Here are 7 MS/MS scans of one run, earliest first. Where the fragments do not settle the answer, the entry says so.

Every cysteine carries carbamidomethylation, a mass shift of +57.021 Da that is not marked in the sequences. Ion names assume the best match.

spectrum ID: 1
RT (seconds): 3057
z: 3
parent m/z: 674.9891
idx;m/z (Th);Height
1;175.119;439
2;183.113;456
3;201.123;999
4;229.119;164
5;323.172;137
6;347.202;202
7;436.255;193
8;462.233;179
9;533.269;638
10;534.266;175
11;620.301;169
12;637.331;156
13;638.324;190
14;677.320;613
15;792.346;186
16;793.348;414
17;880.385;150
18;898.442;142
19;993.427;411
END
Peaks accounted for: nothing assigned
Top candidate: no reliable match

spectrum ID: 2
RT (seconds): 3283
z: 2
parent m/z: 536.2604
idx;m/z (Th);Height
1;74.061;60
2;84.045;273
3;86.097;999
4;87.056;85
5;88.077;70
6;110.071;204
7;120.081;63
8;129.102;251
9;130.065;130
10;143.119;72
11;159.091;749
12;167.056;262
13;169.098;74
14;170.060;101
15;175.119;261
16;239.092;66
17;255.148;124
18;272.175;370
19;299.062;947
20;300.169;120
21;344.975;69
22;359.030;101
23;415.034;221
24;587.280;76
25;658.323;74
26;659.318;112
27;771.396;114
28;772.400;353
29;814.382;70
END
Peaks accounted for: nothing assigned
Top candidate: unassigned

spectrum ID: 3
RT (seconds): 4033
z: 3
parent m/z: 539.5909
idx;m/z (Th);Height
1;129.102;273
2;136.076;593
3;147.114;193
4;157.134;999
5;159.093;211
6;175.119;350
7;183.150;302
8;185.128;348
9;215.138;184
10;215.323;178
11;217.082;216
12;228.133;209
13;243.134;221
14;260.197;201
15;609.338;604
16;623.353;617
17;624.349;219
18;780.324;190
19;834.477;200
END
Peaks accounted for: nothing assigned
Top candidate: no peptide assigned

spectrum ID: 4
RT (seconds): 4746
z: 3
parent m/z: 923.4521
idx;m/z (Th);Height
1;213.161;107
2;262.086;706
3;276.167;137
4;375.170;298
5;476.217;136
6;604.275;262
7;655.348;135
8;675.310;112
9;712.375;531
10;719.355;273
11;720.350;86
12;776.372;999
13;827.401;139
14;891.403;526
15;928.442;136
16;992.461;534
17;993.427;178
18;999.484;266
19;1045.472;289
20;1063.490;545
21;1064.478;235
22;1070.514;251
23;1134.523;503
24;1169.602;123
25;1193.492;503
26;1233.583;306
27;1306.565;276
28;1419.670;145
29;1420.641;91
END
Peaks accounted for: nothing assigned
Top candidate: not identified

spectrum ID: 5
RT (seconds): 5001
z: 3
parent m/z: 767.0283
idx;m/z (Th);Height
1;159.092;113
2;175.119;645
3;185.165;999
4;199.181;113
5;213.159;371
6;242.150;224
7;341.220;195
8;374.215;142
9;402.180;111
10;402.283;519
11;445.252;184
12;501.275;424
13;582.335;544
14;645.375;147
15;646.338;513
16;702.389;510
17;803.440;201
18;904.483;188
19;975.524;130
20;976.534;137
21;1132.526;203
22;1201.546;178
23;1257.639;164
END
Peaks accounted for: nothing assigned
Top candidate: no reliable match

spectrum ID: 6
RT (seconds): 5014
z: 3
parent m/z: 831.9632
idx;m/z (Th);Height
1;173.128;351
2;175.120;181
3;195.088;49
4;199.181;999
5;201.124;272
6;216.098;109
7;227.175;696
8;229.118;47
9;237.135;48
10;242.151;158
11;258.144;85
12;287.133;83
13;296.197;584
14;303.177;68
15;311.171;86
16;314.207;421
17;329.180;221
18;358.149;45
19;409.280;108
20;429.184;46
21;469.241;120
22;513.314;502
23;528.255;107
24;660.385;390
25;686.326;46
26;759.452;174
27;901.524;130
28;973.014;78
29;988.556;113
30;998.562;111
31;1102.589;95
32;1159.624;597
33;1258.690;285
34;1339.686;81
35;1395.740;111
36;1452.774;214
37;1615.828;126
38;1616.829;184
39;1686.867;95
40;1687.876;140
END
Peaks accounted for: nothing assigned
Top candidate: unidentified

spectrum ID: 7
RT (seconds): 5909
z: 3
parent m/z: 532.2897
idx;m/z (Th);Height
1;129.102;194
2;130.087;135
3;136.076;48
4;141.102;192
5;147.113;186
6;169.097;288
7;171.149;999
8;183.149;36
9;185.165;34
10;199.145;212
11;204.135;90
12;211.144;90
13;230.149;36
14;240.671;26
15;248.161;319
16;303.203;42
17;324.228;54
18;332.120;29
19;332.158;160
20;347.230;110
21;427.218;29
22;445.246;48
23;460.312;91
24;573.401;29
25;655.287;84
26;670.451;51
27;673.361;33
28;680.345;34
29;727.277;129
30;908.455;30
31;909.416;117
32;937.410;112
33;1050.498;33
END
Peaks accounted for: nothing assigned
Top candidate: unidentified

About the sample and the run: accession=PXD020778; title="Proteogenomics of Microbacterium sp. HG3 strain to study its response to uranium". Taxonomy: Microbacterium sp. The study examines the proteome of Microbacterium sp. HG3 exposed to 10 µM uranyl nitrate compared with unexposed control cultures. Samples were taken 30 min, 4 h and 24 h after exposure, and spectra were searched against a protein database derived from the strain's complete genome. Experimental condition: strain: HG3. Cleaved with trypsin. Which instrument? Q Exactive HF.